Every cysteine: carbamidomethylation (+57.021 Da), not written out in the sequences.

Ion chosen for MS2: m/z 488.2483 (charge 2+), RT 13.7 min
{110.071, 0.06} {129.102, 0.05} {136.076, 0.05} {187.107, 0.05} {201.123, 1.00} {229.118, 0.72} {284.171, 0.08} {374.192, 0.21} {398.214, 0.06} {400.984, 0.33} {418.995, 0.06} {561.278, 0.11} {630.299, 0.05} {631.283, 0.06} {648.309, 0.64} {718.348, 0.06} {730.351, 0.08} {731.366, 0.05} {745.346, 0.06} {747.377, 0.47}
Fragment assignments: 110.071 imm(H) | 129.102 y1-H2O | 136.076 imm(Y) | 187.107 internal VS | 201.123 a2 | 229.118 b2 | 284.171 y2 | 374.192 y6++ | 398.214 y3 | 561.278 y4 | 630.299 y5-H2O | 631.283 y5-NH3 | 648.309 y5 | 730.351 y6-NH3 | 747.377 y6
What it could be:
* DLVSYNHK, 99%
Modifications: none
Elemental formula: C43H66N12O14
Error: -0.1 ppm
Intensity explained: 87%
Backbone bonds with an ion: 5 of 7
Neutral mass: 974.482 Da
Order taken from the database: D1-L2, H7-K8

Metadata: Metaproteomic analysis of biological traces recovered from historical garments to identify proteins from humans, microbes and other organisms. Thirteen textile samples were analysed. Sample details: material: biological traces on historical clothing; extract: SDS-PAGE single band, trypsin digest. Proteolysis was carried out with trypsin. MS used: Orbitrap Astral.